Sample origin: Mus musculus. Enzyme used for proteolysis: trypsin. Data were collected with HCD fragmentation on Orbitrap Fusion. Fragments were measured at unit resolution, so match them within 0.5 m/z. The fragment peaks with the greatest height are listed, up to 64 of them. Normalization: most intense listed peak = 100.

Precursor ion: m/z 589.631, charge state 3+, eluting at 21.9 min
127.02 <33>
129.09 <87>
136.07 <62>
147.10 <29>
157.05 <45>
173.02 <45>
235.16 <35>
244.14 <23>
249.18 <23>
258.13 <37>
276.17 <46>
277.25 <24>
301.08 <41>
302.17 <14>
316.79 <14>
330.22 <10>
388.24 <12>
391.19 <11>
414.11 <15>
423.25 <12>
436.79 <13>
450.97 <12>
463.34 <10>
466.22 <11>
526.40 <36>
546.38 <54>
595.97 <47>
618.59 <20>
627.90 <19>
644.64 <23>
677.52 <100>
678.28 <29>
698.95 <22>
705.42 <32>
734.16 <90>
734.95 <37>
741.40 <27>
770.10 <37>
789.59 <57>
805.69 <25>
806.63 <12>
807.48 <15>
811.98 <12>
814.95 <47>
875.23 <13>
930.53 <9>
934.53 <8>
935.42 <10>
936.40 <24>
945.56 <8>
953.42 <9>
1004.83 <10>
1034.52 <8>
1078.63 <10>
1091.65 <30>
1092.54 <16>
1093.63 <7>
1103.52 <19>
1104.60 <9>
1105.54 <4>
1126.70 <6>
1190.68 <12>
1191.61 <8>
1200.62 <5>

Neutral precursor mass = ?
1765.871 Da, where the mass equals 3 times (m/z − 1.00728).

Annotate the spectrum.
147.10 is y_1+ +K | 276.17 is y_2+ +E | 391.19 is y_3+ +D | 1091.65 is y_9+ | 546.38 is y_9++ | 1190.68 is y_10+ +V | 595.97 is y_10++ | 677.52 is y_11++ +Y | 734.16 is y_12++ +L | 173.02 is b_2+ +GD | 301.08 is b_3+ +Q | 414.11 is b_4+ +L | 129.09 is y_1-H2O+ | 258.13 is y_2-H2O+ | 136.07 is imm Y | 1092.54 is y_9+ iso1 | 1191.61 is y_10+ iso1

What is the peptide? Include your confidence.
* GDQLYVSEKEVKDEK (high, 99%)

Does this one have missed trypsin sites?
2 (after K9 and K12).